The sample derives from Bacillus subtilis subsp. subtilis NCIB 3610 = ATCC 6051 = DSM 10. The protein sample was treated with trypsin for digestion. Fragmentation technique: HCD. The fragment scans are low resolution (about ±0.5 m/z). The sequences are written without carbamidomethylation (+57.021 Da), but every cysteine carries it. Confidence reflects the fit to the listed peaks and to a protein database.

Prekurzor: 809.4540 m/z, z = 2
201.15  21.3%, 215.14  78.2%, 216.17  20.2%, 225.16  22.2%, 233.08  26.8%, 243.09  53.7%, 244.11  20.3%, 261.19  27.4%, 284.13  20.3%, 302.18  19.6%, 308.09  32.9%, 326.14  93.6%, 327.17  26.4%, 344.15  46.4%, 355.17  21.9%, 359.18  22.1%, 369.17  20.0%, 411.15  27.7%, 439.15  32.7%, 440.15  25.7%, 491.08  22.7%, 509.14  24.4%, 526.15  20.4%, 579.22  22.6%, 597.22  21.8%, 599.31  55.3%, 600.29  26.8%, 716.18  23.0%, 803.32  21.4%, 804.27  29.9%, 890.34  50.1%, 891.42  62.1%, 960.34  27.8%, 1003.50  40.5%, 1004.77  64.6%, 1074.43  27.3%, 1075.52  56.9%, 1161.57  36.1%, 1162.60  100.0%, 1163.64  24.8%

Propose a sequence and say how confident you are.
ELTLSALSSIEDLVK
How sure: near certain, 99%

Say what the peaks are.
  326.14 b3-H2O+
  215.14 a2+
  243.09 b2+
  890.34 y8+
  344.15 b3+
  1003.50 y9+
  1161.57 y11+
  439.15 b4-H2O+
  1074.43 y10+
  225.16 b2-H2O+
  359.18 y3+
  597.22 b6-H2O+
  803.32 y7+
  526.15 b5-H2O+

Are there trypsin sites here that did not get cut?
It has none.